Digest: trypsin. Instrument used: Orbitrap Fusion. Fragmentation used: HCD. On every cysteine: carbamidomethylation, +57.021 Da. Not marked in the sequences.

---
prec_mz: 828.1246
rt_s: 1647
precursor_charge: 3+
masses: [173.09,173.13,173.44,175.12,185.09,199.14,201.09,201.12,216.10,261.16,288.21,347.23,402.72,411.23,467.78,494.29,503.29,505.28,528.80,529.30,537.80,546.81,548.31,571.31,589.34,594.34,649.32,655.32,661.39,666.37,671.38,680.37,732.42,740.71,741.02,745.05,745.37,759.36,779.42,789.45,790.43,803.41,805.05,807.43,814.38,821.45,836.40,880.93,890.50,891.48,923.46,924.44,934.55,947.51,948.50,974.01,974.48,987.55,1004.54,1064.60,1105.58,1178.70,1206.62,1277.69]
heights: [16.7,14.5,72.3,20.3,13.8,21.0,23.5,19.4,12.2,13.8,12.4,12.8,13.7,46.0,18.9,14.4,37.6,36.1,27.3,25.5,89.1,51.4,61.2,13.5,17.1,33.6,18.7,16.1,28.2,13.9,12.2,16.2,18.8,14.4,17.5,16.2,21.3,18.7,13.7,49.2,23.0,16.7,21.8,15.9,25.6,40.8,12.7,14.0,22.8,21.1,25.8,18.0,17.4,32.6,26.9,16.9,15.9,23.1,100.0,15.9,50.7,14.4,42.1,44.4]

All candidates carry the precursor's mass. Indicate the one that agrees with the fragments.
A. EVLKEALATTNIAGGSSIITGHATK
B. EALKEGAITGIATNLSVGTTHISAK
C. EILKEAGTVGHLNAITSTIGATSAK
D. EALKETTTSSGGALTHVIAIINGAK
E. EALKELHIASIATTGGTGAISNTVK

Option E.

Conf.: very high
What each peak is: {"173.09": "a2", "173.13": "internal SI-CO", "201.09": "b2", "201.12": "internal SI", "216.10": "internal NT", "347.23": "y3", "402.72": "b7-NH3²⁺", "411.23": "b7²⁺", "467.78": "b8²⁺", "494.29": "b9-H2O²⁺", "503.29": "b9²⁺", "537.80": "b10-H2O²⁺", "546.81": "b10²⁺", "548.31": "y5", "571.31": "b5", "594.34": "b11-H2O²⁺", "661.39": "y6", "666.37": "b6-H2O", "680.37": "b13-H2O²⁺", "732.42": "y7", "789.45": "y8", "821.45": "b7", "890.50": "y9", "891.48": "y19-NH3²⁺", "934.55": "b8", "947.51": "y10", "987.55": "b9-H2O", "1004.54": "y11", "1105.58": "y12", "1206.62": "y13", "1277.69": "y14"}